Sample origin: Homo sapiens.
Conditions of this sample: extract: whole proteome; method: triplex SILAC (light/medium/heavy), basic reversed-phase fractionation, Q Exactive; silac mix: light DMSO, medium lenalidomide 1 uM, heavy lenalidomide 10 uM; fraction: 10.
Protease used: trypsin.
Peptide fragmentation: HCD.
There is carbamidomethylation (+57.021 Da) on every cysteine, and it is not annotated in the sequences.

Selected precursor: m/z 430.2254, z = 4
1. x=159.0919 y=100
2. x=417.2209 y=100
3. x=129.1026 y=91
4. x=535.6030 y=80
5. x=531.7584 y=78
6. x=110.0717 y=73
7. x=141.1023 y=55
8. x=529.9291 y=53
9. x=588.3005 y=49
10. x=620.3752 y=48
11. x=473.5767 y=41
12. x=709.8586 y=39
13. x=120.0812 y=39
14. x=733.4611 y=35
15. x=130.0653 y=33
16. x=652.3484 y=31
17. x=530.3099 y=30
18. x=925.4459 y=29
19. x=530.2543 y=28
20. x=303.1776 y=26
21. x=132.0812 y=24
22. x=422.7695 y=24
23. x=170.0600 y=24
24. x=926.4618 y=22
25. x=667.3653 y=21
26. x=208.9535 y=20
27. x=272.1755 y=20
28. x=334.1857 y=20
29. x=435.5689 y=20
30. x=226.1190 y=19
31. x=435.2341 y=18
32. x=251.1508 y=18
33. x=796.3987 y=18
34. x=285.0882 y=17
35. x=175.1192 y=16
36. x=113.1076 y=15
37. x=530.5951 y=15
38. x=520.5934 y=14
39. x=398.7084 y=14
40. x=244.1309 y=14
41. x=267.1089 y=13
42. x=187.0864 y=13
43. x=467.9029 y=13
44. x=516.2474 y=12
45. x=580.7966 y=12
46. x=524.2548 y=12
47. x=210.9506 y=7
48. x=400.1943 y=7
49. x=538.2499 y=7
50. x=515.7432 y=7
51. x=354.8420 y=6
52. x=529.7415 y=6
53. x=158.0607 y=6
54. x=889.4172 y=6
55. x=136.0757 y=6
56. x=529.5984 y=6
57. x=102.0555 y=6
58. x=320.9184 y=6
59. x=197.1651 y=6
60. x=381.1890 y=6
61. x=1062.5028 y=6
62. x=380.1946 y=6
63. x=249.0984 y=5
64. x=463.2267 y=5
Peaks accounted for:
y1+	175.1192
y3+	303.1776
y4+	417.2209
y5+	530.3099
y6+	667.3653
y6++	334.1857
y7++	398.7084
y8+	925.4459
y8++	463.2267
y9+	1062.5028
y9++	531.7584
y9+++	354.8420
y10++	588.3005
y11++	652.3484
y11+++	435.2341
y12++	709.8586
y12+++	473.5767
y13+++	535.6030
y4-NH3+	400.1943
a2+	272.1755
int DK	244.1309
int HE-H2O	249.0984
int LH	251.1508
int HE	267.1089
int LHE	380.1946
imm(E)	102.0555
imm(H)	110.0717
imm(W)	159.0919
y11+++ isotope	435.5689
Peptide call: IWDKLHEEHINAGR [confident]
Formula: C76H116N24O22
Theoretical neutral mass: 1716.8696 Da
Mass error: +1.7 ppm
Backbone bonds with an ion: 12 of 13
Protein: Syntaxin-17 (STX17, P56962)
Location: 47-60
Precursor neutral mass: 1716.872 Da